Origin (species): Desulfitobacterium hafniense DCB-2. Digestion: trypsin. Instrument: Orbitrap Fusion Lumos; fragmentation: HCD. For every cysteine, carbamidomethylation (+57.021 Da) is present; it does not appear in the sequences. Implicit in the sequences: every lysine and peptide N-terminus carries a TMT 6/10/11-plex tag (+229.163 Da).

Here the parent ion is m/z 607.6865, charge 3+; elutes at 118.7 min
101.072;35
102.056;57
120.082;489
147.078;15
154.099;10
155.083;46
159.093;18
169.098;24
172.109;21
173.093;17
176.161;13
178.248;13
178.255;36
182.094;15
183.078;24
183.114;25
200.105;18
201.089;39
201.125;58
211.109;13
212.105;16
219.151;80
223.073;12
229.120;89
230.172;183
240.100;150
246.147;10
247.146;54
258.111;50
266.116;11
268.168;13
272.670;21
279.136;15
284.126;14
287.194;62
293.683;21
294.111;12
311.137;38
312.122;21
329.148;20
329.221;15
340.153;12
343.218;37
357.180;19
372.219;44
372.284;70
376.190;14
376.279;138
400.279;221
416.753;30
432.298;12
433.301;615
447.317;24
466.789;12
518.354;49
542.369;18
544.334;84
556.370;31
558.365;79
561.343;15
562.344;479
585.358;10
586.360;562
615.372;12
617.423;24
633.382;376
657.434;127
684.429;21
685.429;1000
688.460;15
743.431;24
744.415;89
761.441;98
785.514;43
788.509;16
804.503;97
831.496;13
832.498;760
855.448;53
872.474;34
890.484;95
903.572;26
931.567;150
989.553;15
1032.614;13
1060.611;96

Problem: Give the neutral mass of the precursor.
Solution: Using (m/z − 1.00728) × 3, the mass is 1820.038 Da.

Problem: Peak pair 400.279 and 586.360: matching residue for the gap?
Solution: Subtraction gives 186.081, which matches the residue mass of tryptophan (W) (186.079).

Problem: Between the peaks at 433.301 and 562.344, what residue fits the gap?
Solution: The gap amounts to 129.043; the matching residue is glutamate (E) at residue mass 129.043.

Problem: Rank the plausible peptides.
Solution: GIWVFVEQAEGK
Est. probability: 0.99
Lower-ranked matches: -

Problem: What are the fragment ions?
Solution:
- y1, 376.279
- y2, 433.301
- y3, 562.344
- y4, 633.382
- y5, 761.441
- y6, 890.484
- y7, 989.553
- b1, 287.194
- b2, 400.279
- b3, 586.360
- b4, 685.429
- b5, 832.498
- b6, 931.567
- b7, 1060.611
- y3-H2O, 544.334
- y3-H2O^2+, 272.670
- y4-H2O, 615.372
- y5-H2O, 743.431
- y5-NH3, 744.415
- y5-H2O^2+, 372.219
- y6-H2O, 872.474
- a2, 372.284
- a3, 558.365
- a4, 657.434
- a5, 804.503
- a6, 903.572
- a7, 1032.614
- int. QA-CO, 172.109
- int. AE-CO, 173.093
- int. AE-H2O, 183.078
- int. QA, 200.105
- int. AE, 201.089
- int. VE-CO, 201.125
- int. VE-H2O, 211.109
- int. VF-CO, 219.151
- int. VE, 229.120
- int. EQ-H2O, 240.100
- int. VF, 247.146
- int. EQ, 258.111
- int. EQA-H2O, 311.137
- int. EQA, 329.148
- int. VEQ, 357.180
- int. FVE, 376.190
- Imm-Q, 101.072
- Imm-E, 102.056
- Imm-F, 120.082
- Imm-W, 159.093
- cleaved tag, 230.172

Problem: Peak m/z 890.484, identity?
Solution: You are looking at y6 at m/z 890.484, which corresponds to the last 6 residues (EQAEGK), charge 1+.

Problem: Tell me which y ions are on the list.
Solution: y1, y2, y3, y4, y5, y6 and y7.

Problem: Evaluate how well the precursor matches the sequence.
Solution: Expected m/z 607.6819; deviation +7.6 ppm.

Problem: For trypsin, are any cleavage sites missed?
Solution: No.